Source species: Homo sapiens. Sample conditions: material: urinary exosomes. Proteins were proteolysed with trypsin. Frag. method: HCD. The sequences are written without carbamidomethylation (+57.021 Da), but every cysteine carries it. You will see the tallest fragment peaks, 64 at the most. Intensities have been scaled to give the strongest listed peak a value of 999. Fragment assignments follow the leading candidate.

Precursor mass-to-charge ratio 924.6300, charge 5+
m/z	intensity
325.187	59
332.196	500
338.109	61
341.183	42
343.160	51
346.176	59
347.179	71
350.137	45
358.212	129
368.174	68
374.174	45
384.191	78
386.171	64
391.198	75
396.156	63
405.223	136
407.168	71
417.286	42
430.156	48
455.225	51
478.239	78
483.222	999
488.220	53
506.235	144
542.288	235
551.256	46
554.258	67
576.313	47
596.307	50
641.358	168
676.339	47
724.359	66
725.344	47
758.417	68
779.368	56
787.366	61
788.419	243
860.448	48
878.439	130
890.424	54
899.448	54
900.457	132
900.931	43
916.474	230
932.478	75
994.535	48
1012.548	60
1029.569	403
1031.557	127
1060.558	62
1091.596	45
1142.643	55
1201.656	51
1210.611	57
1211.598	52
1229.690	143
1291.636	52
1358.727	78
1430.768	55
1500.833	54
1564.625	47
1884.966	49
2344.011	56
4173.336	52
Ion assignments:
mz,ion
1029.569,y8+
788.419,y6+
542.288,y4+
916.474,y7+
641.358,y5+
506.235,PDHGV internal
1229.690,y10+
405.223,y3+
1358.727,y11+
391.198,b3+
407.168,PDHG internal
368.174,VMH internal
1012.548,y8-NH3+
1142.643,y9+
899.448,y7-NH3+
343.160,QDV internal
1884.966,y17+
374.174,b3-NH3+
350.137,YAD internal
Leading candidate: INYADEMQDVMHFNYTAWPDHGVPTAN(deam)AAESILQFVHMVR 0.70; INYADEMQDVMHFNYTAWPDHGVPTANAAESILQFVHMVR via the M+1 peak 0.05; INYADEMQDVMHFN(deam)YTAWPDHGVPTANAAESILQFVHMVR 0.05; INYADEMQ(deam)DVMHFNYTAWPDHGVPTANAAESILQFVHMVR 0.05